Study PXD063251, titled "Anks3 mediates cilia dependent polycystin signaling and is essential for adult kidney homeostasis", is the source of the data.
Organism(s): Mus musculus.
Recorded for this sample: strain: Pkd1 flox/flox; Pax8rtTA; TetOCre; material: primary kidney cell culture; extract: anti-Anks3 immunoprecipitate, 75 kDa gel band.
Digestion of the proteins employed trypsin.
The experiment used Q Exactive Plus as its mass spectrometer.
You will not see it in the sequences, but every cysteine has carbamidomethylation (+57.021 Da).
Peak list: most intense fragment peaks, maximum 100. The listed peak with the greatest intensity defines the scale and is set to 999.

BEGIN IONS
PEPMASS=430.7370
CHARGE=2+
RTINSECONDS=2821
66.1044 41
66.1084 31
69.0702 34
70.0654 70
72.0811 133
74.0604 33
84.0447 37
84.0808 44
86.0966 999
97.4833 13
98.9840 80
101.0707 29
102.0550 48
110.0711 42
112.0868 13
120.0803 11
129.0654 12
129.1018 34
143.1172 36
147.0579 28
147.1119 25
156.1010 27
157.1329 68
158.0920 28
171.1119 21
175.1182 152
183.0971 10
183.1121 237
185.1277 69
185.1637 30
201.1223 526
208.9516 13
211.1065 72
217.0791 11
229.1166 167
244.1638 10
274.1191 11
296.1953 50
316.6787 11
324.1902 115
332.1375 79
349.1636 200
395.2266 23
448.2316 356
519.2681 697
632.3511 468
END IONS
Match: EVLCALR
Confidence in the match: likely
Other candidates: EVLACLR, unlikely
These differ by one swap of neighbours.
Precursor neutral mass: 859.459 Da
Peak labels for the first candidate: 72.08 is imm. V, 84.04 is imm. E-H2O, 86.10 is imm. L/I, 102.06 is a1, 112.09 is imm. R-NH3, 157.13 is internal-AL-CO, 158.09 is y1-NH3, 175.12 is y1, 185.13 is internal-AL, 201.12 is a2, 211.11 is b2-H2O, 229.12 is b2, 274.12 is internal-LC, 316.68 is y5^2, 324.19 is b3-H2O, 519.27 is y4, 632.35 is y5